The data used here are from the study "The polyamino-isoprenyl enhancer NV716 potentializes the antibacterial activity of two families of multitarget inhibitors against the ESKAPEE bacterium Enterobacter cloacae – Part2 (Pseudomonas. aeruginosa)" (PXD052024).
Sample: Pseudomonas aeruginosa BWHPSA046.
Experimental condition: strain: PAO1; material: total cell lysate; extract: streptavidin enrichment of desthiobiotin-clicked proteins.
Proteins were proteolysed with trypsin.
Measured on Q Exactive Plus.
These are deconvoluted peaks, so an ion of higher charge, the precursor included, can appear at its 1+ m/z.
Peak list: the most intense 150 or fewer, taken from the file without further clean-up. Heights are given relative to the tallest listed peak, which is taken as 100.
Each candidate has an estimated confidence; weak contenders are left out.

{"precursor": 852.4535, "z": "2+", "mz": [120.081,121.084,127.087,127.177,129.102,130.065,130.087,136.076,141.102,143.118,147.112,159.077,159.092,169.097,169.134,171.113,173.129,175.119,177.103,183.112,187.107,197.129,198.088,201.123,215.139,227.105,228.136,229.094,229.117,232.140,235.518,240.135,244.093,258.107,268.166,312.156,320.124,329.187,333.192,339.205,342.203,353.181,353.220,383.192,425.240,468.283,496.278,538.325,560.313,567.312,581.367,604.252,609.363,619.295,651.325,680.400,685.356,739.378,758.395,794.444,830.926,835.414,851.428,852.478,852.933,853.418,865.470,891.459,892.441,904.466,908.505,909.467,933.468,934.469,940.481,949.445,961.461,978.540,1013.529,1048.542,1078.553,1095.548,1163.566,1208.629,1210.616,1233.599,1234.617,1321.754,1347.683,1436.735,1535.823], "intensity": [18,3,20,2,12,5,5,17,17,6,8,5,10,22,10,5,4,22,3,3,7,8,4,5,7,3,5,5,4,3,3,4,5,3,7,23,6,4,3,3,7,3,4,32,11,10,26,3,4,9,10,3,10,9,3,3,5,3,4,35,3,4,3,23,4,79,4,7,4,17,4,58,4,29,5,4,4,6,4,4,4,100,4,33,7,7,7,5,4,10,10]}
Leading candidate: APVDLLWN(deam)GGIGTYVK
P(correct): 0.99
PTMs: deamidation on N8; Calculated monoisotopic mass: 1702.8930 Da; Precursor error: -0.3 ppm; Matched intensity: 57%; Bonds covered: 10 of 15; Source protein: NAD-specific glutamate dehydrogenase (gdhB, Q9HZE0); Measured neutral mass: 1702.892 Da; Stretches of unproven order: A1-P2, G12-V15
Peak identities: 129.102 = y1-18, 130.087 = y1-17, 136.076 = imm Y, 141.102 = a2, 143.118 = int(GI-28), 147.112 = y1, 159.077 = int(GT), 159.092 = imm W, 169.097 = b2, 169.134 = int(PV-28), 171.113 = int(GI), 197.129 = int(PV), 201.123 = int(DL-28), 228.136 = int(GGI), 229.117 = int(DL), 268.166 = b3, 312.156 = int(PVD), 342.203 = int(DLL), 383.192 = b4, 425.240 = int(PVDL), 468.283 = a5, 496.278 = b5, 538.325 = int(PVDLL), 567.312 = y5, 581.367 = a6, 609.363 = b6, 680.400 = y6, 794.444 = y8, 891.459 = y9-18, 892.441 = b8-18, 909.467 = y9, 1095.548 = y10, 1208.629 = y11, 1436.735 = y13, 1535.823 = y14